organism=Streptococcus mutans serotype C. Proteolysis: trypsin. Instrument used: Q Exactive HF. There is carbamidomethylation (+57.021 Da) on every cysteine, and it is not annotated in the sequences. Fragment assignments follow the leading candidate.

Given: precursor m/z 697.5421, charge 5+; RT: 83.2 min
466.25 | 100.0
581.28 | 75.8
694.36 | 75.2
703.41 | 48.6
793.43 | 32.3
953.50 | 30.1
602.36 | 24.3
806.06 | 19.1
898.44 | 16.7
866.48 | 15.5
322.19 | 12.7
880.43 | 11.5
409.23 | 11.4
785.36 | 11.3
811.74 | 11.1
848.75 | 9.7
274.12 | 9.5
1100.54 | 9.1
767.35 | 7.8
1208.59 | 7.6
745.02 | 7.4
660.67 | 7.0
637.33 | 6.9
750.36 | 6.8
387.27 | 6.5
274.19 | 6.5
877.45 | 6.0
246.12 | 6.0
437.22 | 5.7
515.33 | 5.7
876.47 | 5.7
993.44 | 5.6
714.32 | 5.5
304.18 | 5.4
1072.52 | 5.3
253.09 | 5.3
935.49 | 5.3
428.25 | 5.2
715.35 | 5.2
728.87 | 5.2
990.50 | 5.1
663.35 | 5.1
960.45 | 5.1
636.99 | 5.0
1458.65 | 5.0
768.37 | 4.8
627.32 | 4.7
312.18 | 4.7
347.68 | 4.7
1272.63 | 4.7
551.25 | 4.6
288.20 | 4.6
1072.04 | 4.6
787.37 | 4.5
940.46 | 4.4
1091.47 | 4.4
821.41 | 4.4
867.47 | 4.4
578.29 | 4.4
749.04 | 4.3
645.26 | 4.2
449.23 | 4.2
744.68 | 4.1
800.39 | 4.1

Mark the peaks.
253.09: internal-HD | 304.18: b3-H2O | 312.18: y2 | 322.19: b3 | 347.68: y6(2+) | 409.23: y3 | 428.25: internal-IKEG | 449.23: y4-NH3 | 466.25: y4 | 551.25: b5 | 578.29: b10(2+) | 581.28: y5 | 636.99: b17(3+) | 660.67: b18(3+) | 663.35: b12(2+) | 694.36: y6 | 728.87: b13(2+) | 767.35: b7-H2O | 785.36: b7 | 793.43: y7 | 806.06: b22(3+) | 821.41: b15-NH3(2+) | 848.75: b23(3+) | 876.47: y8-CH4SO | 877.45: b16-H2O(2+) | 880.43: b8-H2O | 898.44: b8 | 940.46: y8 | 990.50: b18(2+) | 1072.04: b19(2+) | 1100.54: y29(3+) | 1208.59: b22(2+) | 1272.63: b23(2+)

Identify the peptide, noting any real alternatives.
1) ALHDNFSIKEGLMTTIHAYTGDQM[+15.9949]VLDGPHR (confidence 0.98)
Probably mixed in: VVSWYDNEM[+15.9949]SYTSQLVR/3 at m/z 698.32, with 274.19: y2 | 387.27: y3 | 515.33: y4 | 602.36: y5 | 703.41: y6 | 866.48: y7 | 953.50: y8 | 993.44: b8 | 1458.65: y12